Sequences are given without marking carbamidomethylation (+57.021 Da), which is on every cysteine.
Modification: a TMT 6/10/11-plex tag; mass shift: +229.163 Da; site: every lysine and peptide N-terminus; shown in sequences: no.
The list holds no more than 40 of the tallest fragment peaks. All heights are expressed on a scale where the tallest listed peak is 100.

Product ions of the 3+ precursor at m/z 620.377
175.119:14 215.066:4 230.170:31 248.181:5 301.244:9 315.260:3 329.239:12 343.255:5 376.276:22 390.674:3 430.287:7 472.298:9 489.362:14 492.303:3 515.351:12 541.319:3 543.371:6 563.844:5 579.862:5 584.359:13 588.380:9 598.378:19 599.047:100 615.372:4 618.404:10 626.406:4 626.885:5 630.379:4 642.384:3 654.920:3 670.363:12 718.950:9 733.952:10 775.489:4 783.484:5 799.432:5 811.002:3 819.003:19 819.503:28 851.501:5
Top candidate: VTIM[Oxidation]PKDIQLAR
ID confidence: very likely
Could also be: none
Mods: oxidation on M4 | Share of listed intensity explained: 42% | Bonds covered: 5 of 11 | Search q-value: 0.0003
Fragment annotation: 175.119 -> y1; 329.239 -> b1; 430.287 -> b2; 543.371 -> b3; 630.379 -> b7++; 626.406 -> b4-CH4SO; 301.244 -> a1; 599.047 -> precursor-CH4SO+++; 230.170 -> whole tag

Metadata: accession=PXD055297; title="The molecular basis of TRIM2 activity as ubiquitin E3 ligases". Species in the dataset: Homo sapiens and Mus musculus. Digestion protease: trypsin. Fragmentation was done with HCD.